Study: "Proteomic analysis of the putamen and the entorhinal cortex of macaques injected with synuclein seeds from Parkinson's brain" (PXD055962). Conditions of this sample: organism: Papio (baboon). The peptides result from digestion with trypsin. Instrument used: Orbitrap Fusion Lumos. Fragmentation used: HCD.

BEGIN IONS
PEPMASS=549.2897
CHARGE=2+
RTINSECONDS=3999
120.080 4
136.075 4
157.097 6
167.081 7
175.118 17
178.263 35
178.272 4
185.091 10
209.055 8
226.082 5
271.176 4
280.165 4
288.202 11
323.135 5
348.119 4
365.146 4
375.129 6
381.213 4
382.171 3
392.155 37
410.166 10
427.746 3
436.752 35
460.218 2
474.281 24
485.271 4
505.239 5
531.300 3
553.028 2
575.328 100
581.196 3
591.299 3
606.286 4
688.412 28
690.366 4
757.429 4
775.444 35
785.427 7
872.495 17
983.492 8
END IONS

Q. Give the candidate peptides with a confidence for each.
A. (pyro)-QNPSITWIR, 99%

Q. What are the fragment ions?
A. 157.097 -> internal PS-CO; 167.081 -> internal PS-H2O; 175.118 -> y1; 185.091 -> internal PS; 209.055 -> b2-NH3; 226.082 -> b2; 271.176 -> y2-NH3; 288.202 -> y2; 323.135 -> b3; 382.171 -> a4; 392.155 -> b4-H2O; 410.166 -> b4; 427.746 -> y7-H2O^2+; 436.752 -> y7^2+; 474.281 -> y3; 505.239 -> b5-H2O; 575.328 -> y4; 606.286 -> b6-H2O; 688.412 -> y5; 757.429 -> y6-H2O; 775.444 -> y6; 872.495 -> y7